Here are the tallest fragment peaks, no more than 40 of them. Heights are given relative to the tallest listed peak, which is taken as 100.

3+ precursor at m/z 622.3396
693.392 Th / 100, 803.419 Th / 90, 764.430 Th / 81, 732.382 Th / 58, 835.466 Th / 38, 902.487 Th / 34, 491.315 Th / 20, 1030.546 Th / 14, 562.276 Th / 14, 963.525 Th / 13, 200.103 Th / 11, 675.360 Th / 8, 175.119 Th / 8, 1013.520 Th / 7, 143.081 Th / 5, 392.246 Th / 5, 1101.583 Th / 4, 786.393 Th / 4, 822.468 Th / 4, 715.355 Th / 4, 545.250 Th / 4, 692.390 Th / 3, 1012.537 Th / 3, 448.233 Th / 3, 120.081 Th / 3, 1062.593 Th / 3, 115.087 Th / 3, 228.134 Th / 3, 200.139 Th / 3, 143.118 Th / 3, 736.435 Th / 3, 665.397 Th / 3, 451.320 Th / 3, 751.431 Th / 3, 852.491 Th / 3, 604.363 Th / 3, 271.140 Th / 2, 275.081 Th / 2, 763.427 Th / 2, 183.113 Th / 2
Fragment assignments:
175.119: y1 +R
448.233: y3 +C(+57.02)L
562.276: y4 +N
675.360: y5 +L
732.382: y6 +G
803.419: y7 +A
902.487: y8 +V
1030.546: y9 +Q
1101.583: y10 +A
392.246: b1 +(+304.21)-S
491.315: b2 +V
693.392: b4 +MA
764.430: b5 +A
835.466: b6 +A
963.525: b7 +Q
1062.593: b8 +V
545.250: y4-NH3
715.355: y6-NH3
786.393: y7-NH3
1013.520: y9-NH3
665.397: a4
736.435: a5
115.087: int(AA-CO)
143.081: int(AA)
200.103: int(AQ)
200.139: int(QV-CO)
228.134: int(QV)
271.140: int(AAQ)
275.081: int(NC(+57.02))
Peptide candidates:
1) (+304.21)-SVMAAAQVAGLNC(+57.02)LR - very strong
Modifications: a TMTpro tag on the N-terminus and carbamidomethylation on C13 | Molecular formula: C72[13C]7H138N22[15N]2O23S2 | Monoisotopic mass: 1863.9984 Da | Mass error: -0.7 ppm | Explained intensity: 94% | Bonds covered: 12 of 14 | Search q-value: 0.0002 | Source protein: Heat shock 70 kDa protein 4L (Hspa4l, F7F2F3) | Protein's organism: Rattus norvegicus | Observed mass: 1863.997 Da

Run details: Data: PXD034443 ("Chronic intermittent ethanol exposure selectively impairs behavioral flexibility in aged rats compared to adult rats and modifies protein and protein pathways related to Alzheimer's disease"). Sample species: Rattus norvegicus. Protease: trypsin. Note that the instrument was Q Exactive HF.